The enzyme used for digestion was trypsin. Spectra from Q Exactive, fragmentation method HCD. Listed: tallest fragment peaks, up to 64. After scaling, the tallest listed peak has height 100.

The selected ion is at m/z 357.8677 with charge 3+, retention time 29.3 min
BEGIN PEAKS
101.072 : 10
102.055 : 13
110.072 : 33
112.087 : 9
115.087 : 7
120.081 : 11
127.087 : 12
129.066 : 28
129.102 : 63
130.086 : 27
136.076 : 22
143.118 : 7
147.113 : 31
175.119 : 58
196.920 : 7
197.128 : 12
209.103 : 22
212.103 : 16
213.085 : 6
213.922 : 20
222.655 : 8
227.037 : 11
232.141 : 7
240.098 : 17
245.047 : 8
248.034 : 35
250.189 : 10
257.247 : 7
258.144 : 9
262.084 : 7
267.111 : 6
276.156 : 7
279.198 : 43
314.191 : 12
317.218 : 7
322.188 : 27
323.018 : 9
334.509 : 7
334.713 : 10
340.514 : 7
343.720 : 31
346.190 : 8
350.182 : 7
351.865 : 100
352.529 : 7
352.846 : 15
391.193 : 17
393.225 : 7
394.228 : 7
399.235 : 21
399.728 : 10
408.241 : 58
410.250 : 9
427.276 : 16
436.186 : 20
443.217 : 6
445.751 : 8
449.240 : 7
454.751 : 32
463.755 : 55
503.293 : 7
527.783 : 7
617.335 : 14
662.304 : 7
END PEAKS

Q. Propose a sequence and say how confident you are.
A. QQEEILRR - confident, 99%

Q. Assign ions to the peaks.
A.
y1: 175.119
y3^2: 222.655
y4^2: 279.198
y5^2: 343.720
y6^2: 408.241
b7^2: 449.240
y2-NH3: 314.191
y3-NH3: 427.276
y5-H2O^2: 334.713
y6-H2O^2: 399.235
y6-NH3^2: 399.728
y7-NH3^2: 463.755
b2-NH3: 240.098
a1: 101.072
prec-H2O^3: 351.865
imm(E): 102.055
imm(R-NH3): 112.087